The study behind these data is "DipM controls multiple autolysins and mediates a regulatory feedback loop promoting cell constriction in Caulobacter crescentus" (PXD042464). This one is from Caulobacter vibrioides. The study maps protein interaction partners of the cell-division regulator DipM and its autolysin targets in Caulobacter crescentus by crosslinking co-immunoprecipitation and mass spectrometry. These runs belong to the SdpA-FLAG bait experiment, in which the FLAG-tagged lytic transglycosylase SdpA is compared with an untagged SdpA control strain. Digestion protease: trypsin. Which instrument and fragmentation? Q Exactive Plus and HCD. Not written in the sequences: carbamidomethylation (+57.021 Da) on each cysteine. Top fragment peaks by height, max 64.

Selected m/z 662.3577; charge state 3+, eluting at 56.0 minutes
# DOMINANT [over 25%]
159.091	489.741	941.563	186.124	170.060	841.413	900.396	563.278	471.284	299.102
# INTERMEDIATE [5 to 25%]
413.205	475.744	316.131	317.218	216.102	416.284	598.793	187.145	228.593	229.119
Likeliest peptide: WEEGEKTLAPSLDLVGKI
ID confidence: 60%
Peak annotations: 159.091: W immonium | 316.131: b2+ | 317.218: y3+ | 413.205: int PSLD | 416.284: y4+ | 471.284: y9++ | 941.563: y9+